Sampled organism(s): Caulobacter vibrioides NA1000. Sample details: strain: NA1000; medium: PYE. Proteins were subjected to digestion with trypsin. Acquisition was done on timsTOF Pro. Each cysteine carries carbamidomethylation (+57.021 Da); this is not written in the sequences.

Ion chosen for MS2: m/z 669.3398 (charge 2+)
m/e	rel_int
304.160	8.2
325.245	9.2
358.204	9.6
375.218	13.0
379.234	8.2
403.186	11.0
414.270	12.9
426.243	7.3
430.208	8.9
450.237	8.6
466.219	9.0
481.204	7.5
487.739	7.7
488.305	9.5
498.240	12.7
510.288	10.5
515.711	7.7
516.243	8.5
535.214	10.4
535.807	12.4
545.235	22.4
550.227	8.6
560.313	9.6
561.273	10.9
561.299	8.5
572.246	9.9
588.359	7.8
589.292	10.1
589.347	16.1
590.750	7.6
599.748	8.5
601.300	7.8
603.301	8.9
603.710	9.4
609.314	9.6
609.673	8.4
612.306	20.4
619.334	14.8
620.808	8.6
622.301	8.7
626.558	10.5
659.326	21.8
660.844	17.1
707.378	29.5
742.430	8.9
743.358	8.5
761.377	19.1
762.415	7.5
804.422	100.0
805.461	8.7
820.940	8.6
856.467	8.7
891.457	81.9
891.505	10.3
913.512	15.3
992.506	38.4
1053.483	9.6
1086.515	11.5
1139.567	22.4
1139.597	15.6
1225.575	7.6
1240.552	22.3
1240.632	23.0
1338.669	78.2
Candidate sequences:
  PTFTSPANFDIK - 0.99
PTMs: none
Precursor mass error: -0.9 ppm
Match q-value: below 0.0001
Source protein: TonB-dependent receptor (CCNA_03249, A0A0H3CBW4)
Position in protein: 284-295
Taxon: Caulobacter vibrioides
Specificity: one end was not made by the enzyme
Order taken from the database: A7-F9, D10-K12
Peak labels: y3 at 375.22, y6 at 707.38, y7 at 804.42, y8 at 891.46, y9 at 992.51, y10 at 1139.57, y11 at 1240.63, y11++ at 620.81, y3-NH3 at 358.20, y11-NH3++ at 612.31, b5-H2O at 516.24, internal-PANF at 430.21, internal-PANFD at 545.24